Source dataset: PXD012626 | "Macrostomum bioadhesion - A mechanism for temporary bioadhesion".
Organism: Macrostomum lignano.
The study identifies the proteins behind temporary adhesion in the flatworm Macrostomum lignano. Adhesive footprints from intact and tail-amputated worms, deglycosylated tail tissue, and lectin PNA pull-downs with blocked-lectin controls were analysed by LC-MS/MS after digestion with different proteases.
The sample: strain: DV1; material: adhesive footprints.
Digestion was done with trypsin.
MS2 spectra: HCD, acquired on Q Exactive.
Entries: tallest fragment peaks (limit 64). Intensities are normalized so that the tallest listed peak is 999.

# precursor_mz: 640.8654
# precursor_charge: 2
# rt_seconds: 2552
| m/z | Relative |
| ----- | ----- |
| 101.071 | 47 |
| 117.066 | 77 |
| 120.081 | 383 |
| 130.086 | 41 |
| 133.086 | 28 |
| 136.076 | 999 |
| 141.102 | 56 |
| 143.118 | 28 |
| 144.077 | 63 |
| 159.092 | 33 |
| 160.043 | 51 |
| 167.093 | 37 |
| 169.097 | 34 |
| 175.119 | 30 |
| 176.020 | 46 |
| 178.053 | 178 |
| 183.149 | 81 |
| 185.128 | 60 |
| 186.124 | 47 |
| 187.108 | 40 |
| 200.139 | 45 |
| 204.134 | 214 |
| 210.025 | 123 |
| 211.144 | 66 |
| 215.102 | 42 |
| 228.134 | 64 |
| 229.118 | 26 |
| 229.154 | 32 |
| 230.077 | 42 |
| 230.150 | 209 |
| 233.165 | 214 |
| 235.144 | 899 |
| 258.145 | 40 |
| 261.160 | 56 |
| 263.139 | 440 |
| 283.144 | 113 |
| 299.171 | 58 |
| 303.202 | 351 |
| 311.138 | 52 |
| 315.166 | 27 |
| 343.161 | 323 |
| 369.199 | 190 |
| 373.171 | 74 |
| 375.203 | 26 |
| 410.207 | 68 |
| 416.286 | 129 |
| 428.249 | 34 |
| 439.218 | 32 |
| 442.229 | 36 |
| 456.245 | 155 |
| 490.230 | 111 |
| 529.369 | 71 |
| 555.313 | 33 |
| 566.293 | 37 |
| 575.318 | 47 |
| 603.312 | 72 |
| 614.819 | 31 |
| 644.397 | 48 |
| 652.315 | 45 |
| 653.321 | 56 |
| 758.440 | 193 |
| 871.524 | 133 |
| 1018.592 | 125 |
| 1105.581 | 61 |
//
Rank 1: no reliable match